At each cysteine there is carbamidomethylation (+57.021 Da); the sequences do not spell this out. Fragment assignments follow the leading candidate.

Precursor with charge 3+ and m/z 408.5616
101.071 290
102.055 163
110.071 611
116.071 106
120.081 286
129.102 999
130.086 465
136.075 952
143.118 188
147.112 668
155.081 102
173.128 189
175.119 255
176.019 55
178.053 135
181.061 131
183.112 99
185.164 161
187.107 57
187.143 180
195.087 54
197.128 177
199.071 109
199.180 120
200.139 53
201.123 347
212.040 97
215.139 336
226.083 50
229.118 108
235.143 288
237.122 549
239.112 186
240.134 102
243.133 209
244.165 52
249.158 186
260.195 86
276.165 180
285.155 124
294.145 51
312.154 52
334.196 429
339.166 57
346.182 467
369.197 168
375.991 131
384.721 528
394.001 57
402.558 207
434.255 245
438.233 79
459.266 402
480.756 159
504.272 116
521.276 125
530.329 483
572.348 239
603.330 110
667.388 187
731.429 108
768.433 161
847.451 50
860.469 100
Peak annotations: 101.071 a1, 110.071 imm. H, 129.102 y1-H2O, 130.086 y1-NH3, 147.112 y1, 226.083 b2-H2O, 285.155 internal GIN, 334.196 y6++, 339.166 b3-H2O, 384.721 y7++, 402.558 precursor-H2O+++, 434.255 y8++, 438.233 b4-H2O, 530.329 y5, 667.388 y6, 768.433 y7
Possible sequences:
  QDLVTHGINVK [confident]
Modified residues: none; Calculated monoisotopic mass: 1222.6670 Da; Matched intensity: 39%; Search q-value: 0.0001; Source protein: Probable cysteine--tRNA ligase, mitochondrial (Cars2, Q8BYM8); Protein positions: 516-526; Observed mass: 1222.663 Da

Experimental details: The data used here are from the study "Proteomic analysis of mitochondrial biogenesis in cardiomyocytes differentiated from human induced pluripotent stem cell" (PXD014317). Species listed for the study: Homo sapiens and Mus musculus. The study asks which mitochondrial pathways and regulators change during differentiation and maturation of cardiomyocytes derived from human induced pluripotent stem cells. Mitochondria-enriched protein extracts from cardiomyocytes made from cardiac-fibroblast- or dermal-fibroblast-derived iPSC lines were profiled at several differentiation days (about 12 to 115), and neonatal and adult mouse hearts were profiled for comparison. Experimental condition: material: heart; time: adult (90 days); extract: mitochondria-enriched protein extract. Proteins were cut into peptides with trypsin. Data were collected on Q Exactive.